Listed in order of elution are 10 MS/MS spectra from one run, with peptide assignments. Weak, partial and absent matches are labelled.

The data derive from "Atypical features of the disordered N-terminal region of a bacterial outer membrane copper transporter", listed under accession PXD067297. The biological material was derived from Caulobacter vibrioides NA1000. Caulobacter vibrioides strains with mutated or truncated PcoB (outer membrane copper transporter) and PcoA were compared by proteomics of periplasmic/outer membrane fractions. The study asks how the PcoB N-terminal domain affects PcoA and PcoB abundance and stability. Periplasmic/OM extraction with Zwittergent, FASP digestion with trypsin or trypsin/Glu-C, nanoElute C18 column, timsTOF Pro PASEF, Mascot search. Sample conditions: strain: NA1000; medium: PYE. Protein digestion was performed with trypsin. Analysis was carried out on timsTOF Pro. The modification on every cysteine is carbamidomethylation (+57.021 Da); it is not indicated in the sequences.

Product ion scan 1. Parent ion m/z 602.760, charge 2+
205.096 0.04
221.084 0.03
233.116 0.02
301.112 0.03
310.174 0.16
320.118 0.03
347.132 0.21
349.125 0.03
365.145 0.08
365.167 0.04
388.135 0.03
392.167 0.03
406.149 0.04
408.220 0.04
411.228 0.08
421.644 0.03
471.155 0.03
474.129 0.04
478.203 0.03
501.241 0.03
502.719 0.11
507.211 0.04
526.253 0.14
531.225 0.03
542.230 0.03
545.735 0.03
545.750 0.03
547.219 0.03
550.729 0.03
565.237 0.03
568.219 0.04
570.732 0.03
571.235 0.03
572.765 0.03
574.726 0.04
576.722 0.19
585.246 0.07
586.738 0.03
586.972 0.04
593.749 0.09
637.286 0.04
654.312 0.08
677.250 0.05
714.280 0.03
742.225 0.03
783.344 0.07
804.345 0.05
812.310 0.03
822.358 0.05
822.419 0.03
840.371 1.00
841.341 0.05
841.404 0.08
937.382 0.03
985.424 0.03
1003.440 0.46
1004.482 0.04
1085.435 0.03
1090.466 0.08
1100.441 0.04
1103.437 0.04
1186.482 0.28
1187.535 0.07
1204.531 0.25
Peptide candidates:
  NSYGEQDTYK | near certain
Share of listed intensity explained: 52%
Interpreted peaks:
* 310.174 = y2 +YK
* 411.228 = y3 +T
* 526.253 = y4 +D
* 654.312 = y5 +Q
* 783.344 = y6 +E
* 840.371 = y7 +G
* 1003.440 = y8 +Y
* 1090.466 = y9 +S
* 545.735 = y9^2
* 365.145 = b3 +NSY
* 637.286 = y5-NH3
* 822.358 = y7-H2O
* 985.424 = y8-H2O
* 347.132 = b3-H2O
* 593.749 = precursor-H2O^2

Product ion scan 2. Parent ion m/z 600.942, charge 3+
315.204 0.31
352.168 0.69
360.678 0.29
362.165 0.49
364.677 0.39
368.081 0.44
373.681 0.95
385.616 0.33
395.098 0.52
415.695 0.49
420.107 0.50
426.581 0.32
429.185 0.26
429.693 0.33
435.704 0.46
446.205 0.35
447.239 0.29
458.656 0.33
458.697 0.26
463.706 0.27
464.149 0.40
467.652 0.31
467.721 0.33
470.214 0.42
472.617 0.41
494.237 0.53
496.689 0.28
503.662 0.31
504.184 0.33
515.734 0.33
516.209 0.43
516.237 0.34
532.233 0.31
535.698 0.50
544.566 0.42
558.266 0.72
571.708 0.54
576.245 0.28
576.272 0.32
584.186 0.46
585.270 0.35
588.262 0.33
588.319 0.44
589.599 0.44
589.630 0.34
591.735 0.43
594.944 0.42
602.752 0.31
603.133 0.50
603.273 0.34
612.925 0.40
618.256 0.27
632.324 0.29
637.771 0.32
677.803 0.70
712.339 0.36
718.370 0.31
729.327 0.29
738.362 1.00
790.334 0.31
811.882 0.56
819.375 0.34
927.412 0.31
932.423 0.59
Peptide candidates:
  YNRPSQEGMYQHYK | toss-up
Interpreted peaks:
* 447.239 = y3 +HYK
* 738.362 = y5 +YQ
* 463.706 = y7^2 +GM
* 819.375 = y13^2
* 373.681 = b6^2
* 932.423 = b8 +EG
* 532.233 = b9^2 +M
* 677.803 = b11^2 +YQ
* 558.266 = y4-NH3
* 729.327 = b6-NH3
* 364.677 = b6-H2O^2
* 429.693 = b7-NH3^2
* 594.944 = precursor-H2O^3
* 429.185 = internal YQH

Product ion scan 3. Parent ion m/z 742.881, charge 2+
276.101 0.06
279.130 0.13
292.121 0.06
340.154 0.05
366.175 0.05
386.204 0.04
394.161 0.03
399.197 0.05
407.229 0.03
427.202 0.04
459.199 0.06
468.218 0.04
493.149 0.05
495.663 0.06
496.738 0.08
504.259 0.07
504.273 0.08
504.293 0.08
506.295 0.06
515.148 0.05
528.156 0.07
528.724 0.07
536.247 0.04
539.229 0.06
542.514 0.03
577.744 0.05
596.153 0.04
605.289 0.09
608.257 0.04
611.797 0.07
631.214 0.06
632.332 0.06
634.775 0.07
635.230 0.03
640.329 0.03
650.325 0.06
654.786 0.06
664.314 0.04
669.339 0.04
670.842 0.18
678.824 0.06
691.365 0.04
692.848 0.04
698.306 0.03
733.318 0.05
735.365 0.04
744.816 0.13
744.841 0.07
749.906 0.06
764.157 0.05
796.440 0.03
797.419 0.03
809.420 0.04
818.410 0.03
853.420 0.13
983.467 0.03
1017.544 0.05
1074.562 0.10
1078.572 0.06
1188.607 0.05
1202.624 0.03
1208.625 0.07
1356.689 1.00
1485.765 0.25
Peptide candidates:
  GAPGQGSIQGQPKPY | near certain
Share of listed intensity explained: 38%
Interpreted peaks:
* 279.130 = y2 +PY
* 407.229 = y3 +K
* 504.273 = y4 +P
* 632.332 = y5 +Q
* 1017.544 = y9
* 1074.562 = y10 +G
* 1202.624 = y11 +Q
* 1356.689 = y13 +PG
* 468.218 = b6
* 853.420 = b10
* 650.325 = b8-H2O
* 1188.607 = b13-H2O
* 386.204 = internal QGSI

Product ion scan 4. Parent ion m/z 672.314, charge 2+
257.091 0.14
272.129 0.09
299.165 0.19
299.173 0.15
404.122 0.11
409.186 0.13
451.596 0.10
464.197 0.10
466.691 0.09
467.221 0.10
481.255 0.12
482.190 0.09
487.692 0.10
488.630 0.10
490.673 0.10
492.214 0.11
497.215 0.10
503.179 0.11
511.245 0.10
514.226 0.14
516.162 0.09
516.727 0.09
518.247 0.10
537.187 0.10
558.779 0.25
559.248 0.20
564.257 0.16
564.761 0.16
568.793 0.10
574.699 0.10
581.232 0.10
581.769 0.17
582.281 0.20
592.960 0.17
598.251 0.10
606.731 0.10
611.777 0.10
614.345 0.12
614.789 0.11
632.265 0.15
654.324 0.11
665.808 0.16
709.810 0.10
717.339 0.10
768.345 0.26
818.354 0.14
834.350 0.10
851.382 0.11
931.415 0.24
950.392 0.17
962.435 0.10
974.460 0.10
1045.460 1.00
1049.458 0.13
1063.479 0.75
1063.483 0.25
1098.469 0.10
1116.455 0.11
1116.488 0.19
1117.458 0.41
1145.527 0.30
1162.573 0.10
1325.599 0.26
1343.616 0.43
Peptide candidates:
  LNANYDRDTVY | near certain
Share of listed intensity explained: 39%
Interpreted peaks:
* 497.215 = y4
* 768.345 = y6 +DR
* 931.415 = y7 +Y
* 1045.460 = y8 +N
* 1116.488 = y9 +A
* 299.173 = b3 +LNA
* 962.435 = b8
* 1063.479 = b9 +T
* 581.769 = b10^2 +V
* 514.226 = y8-H2O^2
* 1098.469 = y9-H2O
* 559.248 = b5-NH3
* 1145.527 = b10-NH3
* 1343.616 = precursor

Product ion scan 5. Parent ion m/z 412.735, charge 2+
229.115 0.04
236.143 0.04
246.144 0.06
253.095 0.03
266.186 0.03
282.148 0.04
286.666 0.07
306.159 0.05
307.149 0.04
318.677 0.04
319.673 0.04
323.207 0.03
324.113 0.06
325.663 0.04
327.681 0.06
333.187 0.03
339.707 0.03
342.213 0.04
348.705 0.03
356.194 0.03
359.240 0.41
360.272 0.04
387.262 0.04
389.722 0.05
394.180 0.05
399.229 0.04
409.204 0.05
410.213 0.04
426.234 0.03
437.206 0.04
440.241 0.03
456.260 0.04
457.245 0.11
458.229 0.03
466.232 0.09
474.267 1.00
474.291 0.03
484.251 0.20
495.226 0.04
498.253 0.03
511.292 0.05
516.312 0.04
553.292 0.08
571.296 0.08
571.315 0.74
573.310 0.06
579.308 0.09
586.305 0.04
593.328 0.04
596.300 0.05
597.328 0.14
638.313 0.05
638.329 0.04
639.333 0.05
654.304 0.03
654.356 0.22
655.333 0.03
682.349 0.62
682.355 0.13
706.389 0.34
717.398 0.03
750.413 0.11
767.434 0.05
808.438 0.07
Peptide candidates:
  GLT(-18.01)PDLAR | very likely
Share of listed intensity explained: 49%
Interpreted peaks:
* 359.240 = y3 +LAR
* 474.267 = y4 +D
* 571.315 = y5 +P
* 654.356 = y6 +T(-18.01)
* 327.681 = y6^2
* 767.434 = y7 +L
* 466.232 = b5
* 579.308 = b6 +L
* 342.213 = y3-NH3
* 456.260 = y4-H2O
* 457.245 = y4-NH3
* 318.677 = y6-H2O^2
* 750.413 = y7-NH3
* 236.143 = b3-H2O
* 333.187 = b4-H2O
* 229.115 = internal DL
* 409.204 = internal LT(-18.01)PD

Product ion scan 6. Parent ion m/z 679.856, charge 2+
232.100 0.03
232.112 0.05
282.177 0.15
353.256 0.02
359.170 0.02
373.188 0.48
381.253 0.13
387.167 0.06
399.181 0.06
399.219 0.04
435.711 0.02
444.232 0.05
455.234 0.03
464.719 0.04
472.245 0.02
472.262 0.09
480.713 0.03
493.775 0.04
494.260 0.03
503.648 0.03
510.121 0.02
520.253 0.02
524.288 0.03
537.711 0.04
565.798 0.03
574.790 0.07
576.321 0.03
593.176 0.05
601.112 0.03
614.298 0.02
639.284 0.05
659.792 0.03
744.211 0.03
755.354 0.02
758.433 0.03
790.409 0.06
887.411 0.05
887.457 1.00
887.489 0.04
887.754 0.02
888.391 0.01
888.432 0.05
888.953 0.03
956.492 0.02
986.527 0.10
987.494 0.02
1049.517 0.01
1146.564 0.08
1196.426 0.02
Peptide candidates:
  IVCVPSGATAVER | likely
Interpreted peaks:
* 790.409 = y8
* 887.457 = y9 +P
* 444.232 = y9^2
* 986.527 = y10 +V
* 493.775 = y10^2
* 1146.564 = y11 +C
* 373.188 = b3 +IVC
* 472.262 = b4 +V
* 956.492 = b10
* 435.711 = y9-NH3^2

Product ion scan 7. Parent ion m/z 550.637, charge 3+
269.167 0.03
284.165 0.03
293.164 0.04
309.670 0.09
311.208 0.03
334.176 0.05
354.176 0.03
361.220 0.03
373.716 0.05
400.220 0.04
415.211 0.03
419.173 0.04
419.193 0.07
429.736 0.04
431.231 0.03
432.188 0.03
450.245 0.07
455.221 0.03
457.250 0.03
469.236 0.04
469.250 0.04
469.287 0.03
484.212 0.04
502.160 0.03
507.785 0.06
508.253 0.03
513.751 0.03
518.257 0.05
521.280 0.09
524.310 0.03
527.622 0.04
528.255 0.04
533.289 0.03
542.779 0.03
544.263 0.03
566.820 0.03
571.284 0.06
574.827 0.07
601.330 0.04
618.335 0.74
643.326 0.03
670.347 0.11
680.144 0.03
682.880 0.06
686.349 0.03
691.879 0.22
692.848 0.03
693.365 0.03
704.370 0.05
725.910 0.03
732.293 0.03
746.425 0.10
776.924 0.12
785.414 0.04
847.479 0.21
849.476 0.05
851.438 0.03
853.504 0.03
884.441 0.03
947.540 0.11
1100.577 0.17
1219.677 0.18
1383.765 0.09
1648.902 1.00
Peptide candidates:
  PGIYATTVTKPAQFR | near certain
Share of listed intensity explained: 45%
Interpreted peaks:
* 450.245 = y3 +QFR
* 521.280 = y4 +A
* 618.335 = y5 +P
* 309.670 = y5^2
* 746.425 = y6 +K
* 373.716 = y6^2
* 847.479 = y7 +T
* 524.310 = y9^2 +TV
* 574.827 = y10^2 +T
* 1219.677 = y11 +A
* 691.879 = y12^2 +Y
* 776.924 = y14^2 +GI
* 431.231 = b4
* 704.370 = b7 +ATT
* 601.330 = y11-H2O^2
* 682.880 = y12-H2O^2
* 686.349 = b7-H2O
* 785.414 = b8-H2O
* 507.785 = b10-H2O^2
* 334.176 = internal GIY

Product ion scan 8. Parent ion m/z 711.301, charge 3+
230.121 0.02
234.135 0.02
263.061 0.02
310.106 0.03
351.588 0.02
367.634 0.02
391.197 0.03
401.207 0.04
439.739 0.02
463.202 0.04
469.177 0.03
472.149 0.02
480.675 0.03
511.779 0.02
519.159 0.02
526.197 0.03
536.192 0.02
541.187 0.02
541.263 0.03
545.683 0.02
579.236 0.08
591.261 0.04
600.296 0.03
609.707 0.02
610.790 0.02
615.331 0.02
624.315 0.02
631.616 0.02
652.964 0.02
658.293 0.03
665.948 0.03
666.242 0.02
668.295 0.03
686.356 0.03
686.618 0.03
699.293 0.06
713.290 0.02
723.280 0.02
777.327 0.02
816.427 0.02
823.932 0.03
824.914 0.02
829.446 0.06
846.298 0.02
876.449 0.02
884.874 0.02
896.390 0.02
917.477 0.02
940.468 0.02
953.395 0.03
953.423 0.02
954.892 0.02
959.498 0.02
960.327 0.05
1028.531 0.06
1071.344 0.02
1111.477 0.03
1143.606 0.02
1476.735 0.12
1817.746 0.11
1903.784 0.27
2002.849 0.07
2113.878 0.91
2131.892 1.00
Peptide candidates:
  EVSKDELLEEDDLPEGYGG and a calcium ion in place of two protons (+37.947 Da), position not fixed by the fragments | toss-up
Interpreted peaks:
* 579.236 = y6
* 960.327 = y9 +D(+37.95)DL
* 1903.784 = y17
* 2002.849 = y18 +V
* 401.207 = b7^2
* 777.327 = b13^2
* 1071.344 = y10-H2O
* 541.263 = b5-H2O
* 2131.892 = precursor

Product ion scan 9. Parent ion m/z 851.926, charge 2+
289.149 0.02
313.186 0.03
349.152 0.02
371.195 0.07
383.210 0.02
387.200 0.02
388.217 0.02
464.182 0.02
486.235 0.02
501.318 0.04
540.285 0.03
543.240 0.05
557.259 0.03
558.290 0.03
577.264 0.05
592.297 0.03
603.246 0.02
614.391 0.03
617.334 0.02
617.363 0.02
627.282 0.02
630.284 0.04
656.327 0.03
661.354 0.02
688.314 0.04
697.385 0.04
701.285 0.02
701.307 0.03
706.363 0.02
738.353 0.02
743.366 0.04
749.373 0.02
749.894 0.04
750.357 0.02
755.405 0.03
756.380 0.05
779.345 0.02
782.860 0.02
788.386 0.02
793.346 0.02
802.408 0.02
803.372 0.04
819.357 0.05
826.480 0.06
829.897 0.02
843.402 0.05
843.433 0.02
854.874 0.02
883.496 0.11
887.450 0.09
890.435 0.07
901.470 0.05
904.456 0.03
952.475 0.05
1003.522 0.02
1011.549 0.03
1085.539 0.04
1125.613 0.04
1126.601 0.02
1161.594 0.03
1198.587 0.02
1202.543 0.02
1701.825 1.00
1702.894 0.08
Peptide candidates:
  GFSGDIN(+0.98)QGPDLLVNR | toss-up
  GFSGDINQGPDLLVNR at M+1 | toss-up
  GFSGDINQ(+0.98)GPDLLVNR | long shot
Interpreted peaks (first sequence):
* 501.318 = y4
* 614.391 = y5 +L
* 826.480 = y7 +PD
* 883.496 = y8 +G
* 1011.549 = y9 +Q
* 1126.601 = y10 +N(+0.98)
* 706.363 = y13^2 +GDI
* 349.152 = b4
* 464.182 = b5 +D
* 577.264 = b6 +I
* 1202.543 = b12
* 843.402 = precursor-NH3^2

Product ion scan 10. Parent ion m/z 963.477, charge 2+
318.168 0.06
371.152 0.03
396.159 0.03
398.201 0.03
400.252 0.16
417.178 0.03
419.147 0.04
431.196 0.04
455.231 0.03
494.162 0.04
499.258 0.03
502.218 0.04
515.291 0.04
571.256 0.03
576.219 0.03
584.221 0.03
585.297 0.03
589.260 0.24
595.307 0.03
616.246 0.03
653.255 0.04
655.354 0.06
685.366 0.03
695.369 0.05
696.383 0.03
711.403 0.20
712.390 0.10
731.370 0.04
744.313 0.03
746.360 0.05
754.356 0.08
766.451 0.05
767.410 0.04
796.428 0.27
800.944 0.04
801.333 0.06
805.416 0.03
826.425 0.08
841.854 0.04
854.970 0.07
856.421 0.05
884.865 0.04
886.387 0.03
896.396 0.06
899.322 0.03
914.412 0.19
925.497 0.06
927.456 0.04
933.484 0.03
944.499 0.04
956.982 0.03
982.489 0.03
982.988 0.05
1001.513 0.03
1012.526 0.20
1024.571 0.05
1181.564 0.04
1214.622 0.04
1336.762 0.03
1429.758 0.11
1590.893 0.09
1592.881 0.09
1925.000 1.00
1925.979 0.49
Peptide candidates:
  SDNVAEQGLPGLAEAGVTPT | very likely
Share of listed intensity explained: 13%
Interpreted peaks:
* 318.168 = y3 +TPT
* 1012.526 = y11
* 616.246 = b6
* 744.313 = b7 +Q
* 801.333 = b8 +G
* 914.412 = b9 +L
* 1181.564 = b12 +PGL
* 896.396 = b9-H2O